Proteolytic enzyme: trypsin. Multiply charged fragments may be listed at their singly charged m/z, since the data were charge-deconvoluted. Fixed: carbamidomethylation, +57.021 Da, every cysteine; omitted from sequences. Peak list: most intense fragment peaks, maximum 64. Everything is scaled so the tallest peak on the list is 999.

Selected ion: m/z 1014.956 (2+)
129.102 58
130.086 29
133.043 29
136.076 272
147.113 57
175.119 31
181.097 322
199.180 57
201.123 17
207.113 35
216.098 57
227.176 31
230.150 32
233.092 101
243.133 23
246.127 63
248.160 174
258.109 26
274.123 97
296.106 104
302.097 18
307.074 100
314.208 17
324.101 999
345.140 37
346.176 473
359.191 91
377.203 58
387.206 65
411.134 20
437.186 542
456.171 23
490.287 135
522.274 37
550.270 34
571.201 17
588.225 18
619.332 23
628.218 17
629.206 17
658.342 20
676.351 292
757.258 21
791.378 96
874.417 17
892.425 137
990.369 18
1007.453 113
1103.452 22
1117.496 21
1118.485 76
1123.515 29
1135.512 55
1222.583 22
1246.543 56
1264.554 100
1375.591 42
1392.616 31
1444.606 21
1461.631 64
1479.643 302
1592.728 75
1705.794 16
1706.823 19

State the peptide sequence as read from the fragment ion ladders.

Precursor neutral mass is 2027.897 Da (m/z 1014.956, charge state 2+).

Start at 19.018 (water plus a proton) and follow the y series from the C-terminus:
y1 147.113: +128.095 = K
y2 248.160: +101.047 = T
y3 377.203: +129.043 = E
y4 490.287: +113.084 = L/I
y5 619.332: +129.045 = E
y6 676.351: +57.019 = G
y7 791.378: +115.027 = D
y8 892.425: +101.047 = T
y9 1007.453: +115.028 = D
y10 1135.512: +128.059 = Q
y11 1264.554: +129.042 = E
y12 1392.616: +128.062 = Q
y13 1479.643: +87.027 = S
y14 1592.728: +113.085 = L/I
Intact peptide (MH+) less the final y ion: 436.18 = a gap (residues unknown)

b ladder as read from the N-terminus, with a proton (1.007) as the base:
b2 324.101: +323.094 = maybe C(+57.02) + Y; order not shown
b3 437.186: +113.085 = L/I
b4 550.270: +113.084 = L/I

These steps get as far as <gap 323.094>LLSQEQDTDGELETK, leaving the gaps open. Leu and Ile weigh the same, so both are written L.

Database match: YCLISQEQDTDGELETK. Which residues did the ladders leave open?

323.094 Da is YC[+57.0215], whose residues add up to 323.094.
Whole peptide: calculated 2027.899 Da, measured 2027.897.

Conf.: firm
Fragment ions:
mz,ion
147.113,y1 +K
248.160,y2 +T
377.203,y3 +E
490.287,y4 +L
619.332,y5 +E
676.351,y6 +G
791.378,y7 +D
892.425,y8 +T
1007.453,y9 +D
1135.512,y10 +Q
1264.554,y11 +E
1392.616,y12 +Q
1479.643,y13 +S
1592.728,y14 +I
324.101,b2 +YC
437.186,b3 +L
550.270,b4 +I
129.102,y1-H2O
130.086,y1-NH3
230.150,y2-H2O
359.191,y3-H2O
658.342,y6-H2O
874.417,y8-H2O
1117.496,y10-H2O
1118.485,y10-NH3
1246.543,y11-H2O
1375.591,y12-NH3
1461.631,y13-H2O
296.106,a2
522.274,a4
199.180,int(LI-CO)
201.123,int(IS)
216.098,int(SQ)
227.176,int(LI)
243.133,int(EL)
246.127,int(CL-CO)
258.109,int(QE)
274.123,int(CL)
302.097,int(DGE)
314.208,int(LIS)
345.140,int(SQE)
387.206,int(CLI)
133.043,C(cam) immonium
136.076,Y immonium